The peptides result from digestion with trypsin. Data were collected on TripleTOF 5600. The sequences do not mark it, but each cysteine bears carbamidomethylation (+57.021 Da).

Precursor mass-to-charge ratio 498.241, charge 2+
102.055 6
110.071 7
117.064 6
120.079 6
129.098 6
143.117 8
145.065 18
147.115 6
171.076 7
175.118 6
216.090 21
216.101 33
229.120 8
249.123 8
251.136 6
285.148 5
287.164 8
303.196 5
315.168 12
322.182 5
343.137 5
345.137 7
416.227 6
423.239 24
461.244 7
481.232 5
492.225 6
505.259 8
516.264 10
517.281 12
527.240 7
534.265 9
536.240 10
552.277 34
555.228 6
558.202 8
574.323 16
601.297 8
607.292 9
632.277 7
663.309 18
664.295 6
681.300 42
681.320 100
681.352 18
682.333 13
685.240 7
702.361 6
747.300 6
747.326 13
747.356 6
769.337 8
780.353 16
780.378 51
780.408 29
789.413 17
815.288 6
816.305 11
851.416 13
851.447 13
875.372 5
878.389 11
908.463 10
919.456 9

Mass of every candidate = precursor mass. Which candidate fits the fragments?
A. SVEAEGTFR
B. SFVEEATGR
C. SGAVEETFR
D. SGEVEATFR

Best fit: C

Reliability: confident
Peak assignments:
y1: 175.12
y2: 322.18
y3: 423.24
y4: 552.28
y5: 681.32
y6: 780.38
y7: 851.42
y8: 908.46
b3: 216.10
b4: 315.17
y4-18: 534.27
y5-18: 663.31
y5-17: 664.30
a2: 117.06
int. VE: 229.12
int. TF: 249.12
imm E: 102.06
imm F: 120.08